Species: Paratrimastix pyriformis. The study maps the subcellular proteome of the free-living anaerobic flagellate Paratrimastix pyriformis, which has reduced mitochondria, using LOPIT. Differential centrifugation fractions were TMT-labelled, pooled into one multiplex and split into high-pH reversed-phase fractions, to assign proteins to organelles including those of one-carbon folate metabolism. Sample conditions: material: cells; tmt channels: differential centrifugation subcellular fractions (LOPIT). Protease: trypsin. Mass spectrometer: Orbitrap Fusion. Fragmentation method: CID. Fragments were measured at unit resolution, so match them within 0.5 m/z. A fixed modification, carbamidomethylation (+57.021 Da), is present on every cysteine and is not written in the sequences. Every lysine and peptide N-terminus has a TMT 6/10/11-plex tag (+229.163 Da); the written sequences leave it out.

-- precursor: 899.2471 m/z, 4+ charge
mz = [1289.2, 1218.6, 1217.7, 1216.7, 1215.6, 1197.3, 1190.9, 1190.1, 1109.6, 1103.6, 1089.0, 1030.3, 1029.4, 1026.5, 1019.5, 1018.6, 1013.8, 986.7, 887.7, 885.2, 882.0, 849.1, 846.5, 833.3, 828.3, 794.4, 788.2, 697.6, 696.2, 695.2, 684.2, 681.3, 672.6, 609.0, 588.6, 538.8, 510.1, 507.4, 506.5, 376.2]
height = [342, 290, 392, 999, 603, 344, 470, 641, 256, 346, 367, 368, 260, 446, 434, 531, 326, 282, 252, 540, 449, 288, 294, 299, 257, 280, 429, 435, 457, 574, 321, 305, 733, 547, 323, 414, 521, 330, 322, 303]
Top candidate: GAQVVECELPAGQQAPLVVLGQTPLLGMMK at M+1 (25%) / GAQ(+0.98)VVECELPAGQQAPLVVLGQTPLLGMMK (15%) / GAQVVECELPAGQQ(+0.98)APLVVLGQTPLLGMMK (10%) / GAQVVECELPAGQ(+0.98)QAPLVVLGQTPLLGMMK (5%)
Measured neutral mass: 3592.959 Da (M+1 peak)
Peak labels for the leading candidate: y1 +K = 376.2 | y2 +M = 507.4 | y4 +GM = 695.2 | y7 +PLL = 1018.6 | y21++ = 1190.1 | b9 = 1215.6 | b14++ = 849.1 | b19++ = 1089.0 | y7 M+1 = 1019.5